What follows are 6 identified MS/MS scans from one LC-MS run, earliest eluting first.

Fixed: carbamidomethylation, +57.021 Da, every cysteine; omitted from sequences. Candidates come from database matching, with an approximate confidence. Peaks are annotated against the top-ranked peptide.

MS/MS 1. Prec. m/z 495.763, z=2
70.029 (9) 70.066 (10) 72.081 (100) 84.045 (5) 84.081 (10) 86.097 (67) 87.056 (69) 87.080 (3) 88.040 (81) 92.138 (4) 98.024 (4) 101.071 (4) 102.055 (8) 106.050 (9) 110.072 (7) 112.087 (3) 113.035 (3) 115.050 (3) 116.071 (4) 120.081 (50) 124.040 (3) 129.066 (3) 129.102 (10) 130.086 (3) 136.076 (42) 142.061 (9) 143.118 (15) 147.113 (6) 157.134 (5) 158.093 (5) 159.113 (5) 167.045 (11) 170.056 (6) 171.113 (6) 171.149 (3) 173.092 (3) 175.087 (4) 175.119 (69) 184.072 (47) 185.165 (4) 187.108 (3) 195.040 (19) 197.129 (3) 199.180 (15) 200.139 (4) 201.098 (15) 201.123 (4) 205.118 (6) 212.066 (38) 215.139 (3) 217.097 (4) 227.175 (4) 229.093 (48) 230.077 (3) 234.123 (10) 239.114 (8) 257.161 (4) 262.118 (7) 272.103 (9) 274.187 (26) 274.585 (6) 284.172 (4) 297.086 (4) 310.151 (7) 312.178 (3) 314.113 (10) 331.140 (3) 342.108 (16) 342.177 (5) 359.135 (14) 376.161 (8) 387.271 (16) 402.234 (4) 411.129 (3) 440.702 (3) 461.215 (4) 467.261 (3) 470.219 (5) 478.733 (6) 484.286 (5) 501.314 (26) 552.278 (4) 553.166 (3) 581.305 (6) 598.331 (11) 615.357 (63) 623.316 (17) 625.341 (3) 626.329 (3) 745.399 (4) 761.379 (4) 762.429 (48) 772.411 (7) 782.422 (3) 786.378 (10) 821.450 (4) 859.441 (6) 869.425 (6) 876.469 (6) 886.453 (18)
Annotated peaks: 175.119 -> y1+; 274.187 -> y2+; 387.271 -> y3+; 501.314 -> y4+; 615.357 -> y5+; 762.429 -> y6+; 876.469 -> y7+; 229.093 -> b2+; 376.161 -> b3+; 158.093 -> y1-NH3+; 257.161 -> y2-NH3+; 484.286 -> y4-NH3+; 598.331 -> y5-NH3+; 745.399 -> y6-NH3+; 859.441 -> y7-NH3+; 212.066 -> b2-NH3+; 359.135 -> b3-NH3+; 87.056 -> a1+; 201.098 -> a2+; 234.123 -> NF-CO internal; 262.118 -> NF internal; 342.177 -> NNL internal; 72.081 -> immonium V; 86.097 -> immonium L/I; 112.087 -> immonium R-NH3; 120.081 -> immonium F
Best hit: NNFNNLVR
Confidence: 99%
Bond coverage: 7 of 7; From protein: UDP-N-acetylglucosamine 2-epimerase (non-hydrolyzing) (wecB, L7VRU8); Residues: 154-161

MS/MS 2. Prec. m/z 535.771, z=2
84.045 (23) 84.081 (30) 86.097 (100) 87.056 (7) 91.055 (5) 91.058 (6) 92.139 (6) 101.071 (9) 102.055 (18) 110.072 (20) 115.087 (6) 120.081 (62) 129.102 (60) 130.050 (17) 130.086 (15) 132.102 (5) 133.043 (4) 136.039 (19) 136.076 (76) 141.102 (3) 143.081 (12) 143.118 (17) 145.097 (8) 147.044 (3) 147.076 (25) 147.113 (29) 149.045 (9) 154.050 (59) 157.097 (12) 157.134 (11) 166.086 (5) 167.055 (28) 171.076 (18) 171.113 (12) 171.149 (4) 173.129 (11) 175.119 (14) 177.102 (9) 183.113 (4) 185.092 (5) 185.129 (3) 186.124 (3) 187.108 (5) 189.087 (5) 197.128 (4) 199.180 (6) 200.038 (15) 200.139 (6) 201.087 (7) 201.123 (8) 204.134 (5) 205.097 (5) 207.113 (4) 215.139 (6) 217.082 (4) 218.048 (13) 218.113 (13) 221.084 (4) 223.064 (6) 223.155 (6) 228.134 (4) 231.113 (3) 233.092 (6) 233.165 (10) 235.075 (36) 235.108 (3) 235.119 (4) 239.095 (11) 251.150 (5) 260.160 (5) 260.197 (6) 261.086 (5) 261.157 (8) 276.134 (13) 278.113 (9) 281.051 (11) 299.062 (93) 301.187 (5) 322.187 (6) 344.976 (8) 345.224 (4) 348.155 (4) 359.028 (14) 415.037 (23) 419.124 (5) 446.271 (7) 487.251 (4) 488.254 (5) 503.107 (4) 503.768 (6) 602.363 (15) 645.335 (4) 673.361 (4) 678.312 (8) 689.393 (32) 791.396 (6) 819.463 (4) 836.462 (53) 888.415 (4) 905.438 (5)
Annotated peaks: 175.119 -> y1+; 345.224 -> y3+; 446.271 -> y4+; 602.363 -> y6+; 689.393 -> y7+; 836.462 -> y8+; 235.075 -> b2+; 171.076 -> b2-CH4SO+; 503.768 -> parent-CH4SO++; 86.097 -> immonium L/I; 120.081 -> immonium F
Best hit: SM[Oxidation]FSGVTGLR
Confidence: 99%
Bond coverage: 6 of 9; From protein: Flagellar hook protein FlgE (flgE, L0RYH8); Residues: 4-13

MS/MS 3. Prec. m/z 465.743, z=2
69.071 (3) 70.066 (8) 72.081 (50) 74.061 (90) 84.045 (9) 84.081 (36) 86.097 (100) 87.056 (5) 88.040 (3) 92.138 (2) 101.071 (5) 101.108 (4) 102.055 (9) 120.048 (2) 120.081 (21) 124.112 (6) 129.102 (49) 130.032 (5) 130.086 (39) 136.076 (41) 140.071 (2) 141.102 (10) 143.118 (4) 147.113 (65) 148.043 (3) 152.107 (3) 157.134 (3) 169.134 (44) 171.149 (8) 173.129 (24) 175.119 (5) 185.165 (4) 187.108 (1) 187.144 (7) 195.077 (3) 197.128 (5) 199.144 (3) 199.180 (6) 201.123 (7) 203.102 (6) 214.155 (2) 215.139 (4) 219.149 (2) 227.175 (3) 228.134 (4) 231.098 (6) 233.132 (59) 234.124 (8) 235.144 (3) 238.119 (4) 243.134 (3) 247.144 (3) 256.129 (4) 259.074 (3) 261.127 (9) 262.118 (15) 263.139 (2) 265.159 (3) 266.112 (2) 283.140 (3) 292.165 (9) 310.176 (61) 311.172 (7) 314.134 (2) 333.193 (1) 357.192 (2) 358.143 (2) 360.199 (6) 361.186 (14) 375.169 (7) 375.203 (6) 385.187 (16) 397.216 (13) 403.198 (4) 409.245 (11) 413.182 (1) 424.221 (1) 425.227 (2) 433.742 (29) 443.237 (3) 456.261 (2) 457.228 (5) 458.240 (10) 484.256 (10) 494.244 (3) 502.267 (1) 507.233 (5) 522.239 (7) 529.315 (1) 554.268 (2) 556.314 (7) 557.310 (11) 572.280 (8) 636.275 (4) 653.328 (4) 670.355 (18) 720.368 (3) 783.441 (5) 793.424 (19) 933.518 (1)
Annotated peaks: 147.113 -> y1+; 310.176 -> y2+; 409.245 -> y3+; 556.314 -> y4+; 670.355 -> y5+; 783.441 -> y6+; 261.127 -> b2+; 375.169 -> b3+; 522.239 -> b4+; 129.102 -> y1-H2O+; 130.086 -> y1-NH3+; 292.165 -> y2-H2O+; 653.328 -> y5-NH3+; 197.128 -> b2-CH4SO+; 311.172 -> b3-CH4SO+; 358.143 -> b3-NH3+; 458.240 -> b4-CH4SO+; 557.310 -> b5-CH4SO+; 720.368 -> b6-CH4SO+; 120.048 -> a1+; 233.132 -> a2+; 494.244 -> a4+; 433.742 -> parent-CH4SO++; 457.228 -> parent-NH3++; 219.149 -> FV-CO internal; 228.134 -> IN internal; 234.124 -> NF-CO internal; 235.144 -> VY-CO internal; 247.144 -> FV internal; 262.118 -> NF internal; 263.139 -> VY internal; 361.186 -> NFV internal; 375.203 -> INF internal; 72.081 -> immonium V; 84.081 -> immonium K-NH3; 86.097 -> immonium L/I; 87.056 -> immonium N; 101.108 -> immonium K; 120.081 -> immonium F; 136.076 -> immonium Y
Best hit: M[Oxidation]INFVYK
Confidence: 99%
Bond coverage: 6 of 6; From protein: Iron-containing alcohol dehydrogenase (Cthe_0101, A3DBL3); Residues: 1-7

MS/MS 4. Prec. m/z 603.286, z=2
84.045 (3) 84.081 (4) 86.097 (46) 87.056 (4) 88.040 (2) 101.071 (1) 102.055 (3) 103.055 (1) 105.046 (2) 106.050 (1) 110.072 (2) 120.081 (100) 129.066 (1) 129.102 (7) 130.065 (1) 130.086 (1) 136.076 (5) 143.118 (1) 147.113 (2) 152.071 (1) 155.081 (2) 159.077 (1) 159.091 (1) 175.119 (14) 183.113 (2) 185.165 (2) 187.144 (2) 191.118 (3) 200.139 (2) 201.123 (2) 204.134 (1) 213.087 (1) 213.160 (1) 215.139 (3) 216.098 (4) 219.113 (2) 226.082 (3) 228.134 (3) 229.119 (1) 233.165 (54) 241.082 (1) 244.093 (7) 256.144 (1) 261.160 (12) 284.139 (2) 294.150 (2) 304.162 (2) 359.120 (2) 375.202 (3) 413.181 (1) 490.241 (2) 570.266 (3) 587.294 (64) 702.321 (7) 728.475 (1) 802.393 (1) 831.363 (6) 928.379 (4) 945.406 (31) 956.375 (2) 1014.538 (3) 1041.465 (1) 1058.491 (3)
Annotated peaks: 175.119 -> y1+; 304.162 -> y2+; 490.241 -> y3+; 587.294 -> y4+; 294.150 -> y4++; 702.321 -> y5+; 831.363 -> y6+; 945.406 -> y7+; 1058.491 -> y8+; 261.160 -> b2+; 375.202 -> b3+; 570.266 -> y4-NH3+; 928.379 -> y7-NH3+; 1041.465 -> y8-NH3+; 233.165 -> a2+; 200.139 -> LN-CO internal; 213.087 -> DP internal; 216.098 -> NE-CO internal; 226.082 -> NE-H2O internal; 228.134 -> LN internal; 244.093 -> NE internal; 256.144 -> PW-CO internal; 284.139 -> PW internal; 359.120 -> NED internal; 413.181 -> PWE internal; 84.045 -> immonium E-H2O; 86.097 -> immonium L/I; 87.056 -> immonium N; 88.040 -> immonium D; 102.055 -> immonium E; 120.081 -> immonium F; 159.091 -> immonium W
Best hit: FLNEDPWER
Confidence: 99%
Bond coverage: 8 of 8

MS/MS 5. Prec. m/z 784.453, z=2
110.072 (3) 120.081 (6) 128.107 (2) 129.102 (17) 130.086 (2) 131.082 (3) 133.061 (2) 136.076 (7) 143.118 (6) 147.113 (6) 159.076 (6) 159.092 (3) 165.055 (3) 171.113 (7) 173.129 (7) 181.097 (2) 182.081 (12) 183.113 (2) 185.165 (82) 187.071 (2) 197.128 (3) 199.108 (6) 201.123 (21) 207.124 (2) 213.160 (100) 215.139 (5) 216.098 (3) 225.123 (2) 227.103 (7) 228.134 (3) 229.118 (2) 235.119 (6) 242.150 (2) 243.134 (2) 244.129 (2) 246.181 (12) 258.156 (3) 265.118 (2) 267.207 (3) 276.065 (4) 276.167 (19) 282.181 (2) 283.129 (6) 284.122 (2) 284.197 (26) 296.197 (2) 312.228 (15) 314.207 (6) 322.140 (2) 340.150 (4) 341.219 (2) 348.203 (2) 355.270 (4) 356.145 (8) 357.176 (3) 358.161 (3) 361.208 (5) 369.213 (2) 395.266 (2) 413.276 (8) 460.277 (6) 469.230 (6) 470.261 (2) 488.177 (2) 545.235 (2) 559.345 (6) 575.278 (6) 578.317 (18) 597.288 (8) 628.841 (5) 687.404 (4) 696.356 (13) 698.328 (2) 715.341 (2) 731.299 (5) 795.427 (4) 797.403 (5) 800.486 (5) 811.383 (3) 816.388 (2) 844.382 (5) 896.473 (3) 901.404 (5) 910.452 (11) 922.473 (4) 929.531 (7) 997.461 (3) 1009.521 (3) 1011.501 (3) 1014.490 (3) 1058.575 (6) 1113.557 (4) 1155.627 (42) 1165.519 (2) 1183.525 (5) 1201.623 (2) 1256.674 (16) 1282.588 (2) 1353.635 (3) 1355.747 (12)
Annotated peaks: 147.113 -> y1+; 246.181 -> y2+; 361.208 -> y3+; 460.277 -> y4+; 559.345 -> y5+; 687.404 -> y6+; 800.486 -> y7+; 929.531 -> y8+; 1058.575 -> y9+; 1155.627 -> y10+; 578.317 -> y10++; 1256.674 -> y11+; 628.841 -> y11++; 1355.747 -> y12+; 213.160 -> b2+; 312.228 -> b3+; 413.276 -> b4+; 129.102 -> y1-H2O+; 130.086 -> y1-NH3+; 395.266 -> b4-H2O+; 185.165 -> a2+; 171.113 -> TP-CO internal; 173.129 -> VT-CO internal; 181.097 -> TP-H2O internal; 183.113 -> VT-H2O internal; 199.108 -> TP internal; 201.123 -> VT internal; 215.139 -> EL-CO internal; 225.123 -> EL-H2O internal; 227.103 -> PE internal; 228.134 -> QV internal; 242.150 -> LQ internal; 243.134 -> EL internal; 296.197 -> IVT-H2O internal; 314.207 -> IVT internal; 341.219 -> LQV internal; 356.145 -> PEE internal; 469.230 -> PEEL internal; 470.261 -> ELQV internal; 597.288 -> PEELQ internal; 696.356 -> PEELQV internal
Best hit: VIVTPEELQVVDVK
Confidence: 99%
Bond coverage: 12 of 13; From protein: Ig domain protein (Cthe_2348, A3DHX1); Residues: 302-315

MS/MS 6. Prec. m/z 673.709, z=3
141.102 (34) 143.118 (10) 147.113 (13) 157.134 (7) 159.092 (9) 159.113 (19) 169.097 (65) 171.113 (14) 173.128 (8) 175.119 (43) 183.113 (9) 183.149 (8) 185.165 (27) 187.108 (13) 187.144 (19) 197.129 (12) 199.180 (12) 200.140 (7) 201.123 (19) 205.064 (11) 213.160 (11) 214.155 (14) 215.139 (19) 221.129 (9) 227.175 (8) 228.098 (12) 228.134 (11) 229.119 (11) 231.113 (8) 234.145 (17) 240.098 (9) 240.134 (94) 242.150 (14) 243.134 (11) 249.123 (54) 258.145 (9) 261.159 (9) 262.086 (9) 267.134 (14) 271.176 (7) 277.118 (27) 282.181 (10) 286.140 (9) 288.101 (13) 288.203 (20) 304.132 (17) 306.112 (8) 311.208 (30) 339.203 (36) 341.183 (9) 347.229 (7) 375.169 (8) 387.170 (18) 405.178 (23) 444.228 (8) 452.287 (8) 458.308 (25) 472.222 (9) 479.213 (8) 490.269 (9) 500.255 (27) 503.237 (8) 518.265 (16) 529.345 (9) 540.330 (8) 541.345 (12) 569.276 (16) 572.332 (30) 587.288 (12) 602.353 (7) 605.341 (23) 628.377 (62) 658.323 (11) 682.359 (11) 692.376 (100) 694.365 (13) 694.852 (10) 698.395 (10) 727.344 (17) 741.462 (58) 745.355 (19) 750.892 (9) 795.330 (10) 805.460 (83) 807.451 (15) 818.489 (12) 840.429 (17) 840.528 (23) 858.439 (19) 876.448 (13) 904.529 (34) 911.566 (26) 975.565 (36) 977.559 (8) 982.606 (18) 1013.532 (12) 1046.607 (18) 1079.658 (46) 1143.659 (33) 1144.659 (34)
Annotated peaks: 175.119 -> y1+; 288.203 -> y2+; 458.308 -> y4+; 605.341 -> y5+; 692.376 -> y6+; 805.460 -> y7+; 904.529 -> y8+; 975.565 -> y9+; 1046.607 -> y10+; 1143.659 -> y11+; 572.332 -> y11++; 304.132 -> b3+; 405.178 -> b4+; 518.265 -> b5+; 876.448 -> b9+; 271.176 -> y2-NH3+; 541.345 -> y5-CH4SO+; 628.377 -> y6-CH4SO+; 741.462 -> y7-CH4SO+; 840.528 -> y8-CH4SO+; 911.566 -> y9-CH4SO+; 982.606 -> y10-CH4SO+; 1079.658 -> y11-CH4SO+; 540.330 -> y11-CH4SO++; 240.134 -> b3-CH4SO+; 341.183 -> b4-CH4SO+; 387.170 -> b4-H2O+; 500.255 -> b5-H2O+; 587.288 -> b6-H2O+; 658.323 -> b7-H2O+; 745.355 -> b8-H2O+; 858.439 -> b9-H2O+; 490.269 -> a5+; 242.150 -> AAV internal; 282.181 -> IPA internal; 288.101 -> GM[Oxidation]T-H2O internal; 306.112 -> GM[Oxidation]T internal; 339.203 -> PAAV internal; 452.287 -> PAAVI internal; 1144.659 -> y11+ iso1
Best hit: VGM[Oxidation]TISASIPAAVISM[Oxidation]GIIR
Confidence: 99%
Bond coverage: 13 of 19; From protein: Putative oligopeptide transporter, OPT family (SAMN05660923_01212, A0A1H2WBL2); Residues: 47-66

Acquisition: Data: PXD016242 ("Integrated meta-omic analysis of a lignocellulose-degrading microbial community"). Conditions of this sample: organism: SEM1b microbial consortium (Ruminiclostridium thermocellum, Coprothermobacter proteolyticus, Methanothermobacter thermautotrophicus and others); material: cells from culture; medium: spruce cellulose medium; time: 38 h. The peptides result from digestion with trypsin. Instrument: Q Exactive, HCD.